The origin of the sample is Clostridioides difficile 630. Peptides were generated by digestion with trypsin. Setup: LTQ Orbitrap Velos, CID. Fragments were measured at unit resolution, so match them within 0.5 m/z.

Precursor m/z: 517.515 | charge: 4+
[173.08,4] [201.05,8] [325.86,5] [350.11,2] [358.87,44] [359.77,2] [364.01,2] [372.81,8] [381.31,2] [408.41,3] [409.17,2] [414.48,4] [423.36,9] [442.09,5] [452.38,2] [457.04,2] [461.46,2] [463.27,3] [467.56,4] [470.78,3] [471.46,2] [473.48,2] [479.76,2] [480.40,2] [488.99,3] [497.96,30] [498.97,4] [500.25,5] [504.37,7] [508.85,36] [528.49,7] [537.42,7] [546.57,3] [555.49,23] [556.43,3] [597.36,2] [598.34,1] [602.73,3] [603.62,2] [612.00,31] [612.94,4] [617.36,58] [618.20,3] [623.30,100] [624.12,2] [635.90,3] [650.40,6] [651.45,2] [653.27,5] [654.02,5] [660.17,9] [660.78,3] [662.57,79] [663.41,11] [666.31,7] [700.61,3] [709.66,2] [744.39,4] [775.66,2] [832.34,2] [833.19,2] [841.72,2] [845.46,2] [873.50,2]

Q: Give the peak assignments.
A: 650.40 -> y6 | 497.96 -> y9++ | 555.49 -> y10++ | 612.00 -> y11++ | 662.57 -> y12++ | 623.30 -> y17+++ | 201.05 -> b2 | 500.25 -> b5 | 744.39 -> b7 | 423.36 -> b8++ | 537.42 -> b10++ | 660.17 -> y18-H2O+++ | 173.08 -> a2 | 651.45 -> y6 iso1

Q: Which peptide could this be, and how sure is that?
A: AEGKNPFTLDSKEPTASFK (0.99)

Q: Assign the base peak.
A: For m/z 623.30, the assignment is y17+++: the last 17 residues (GKNPFTLDSKEPTASFK), charge 3+.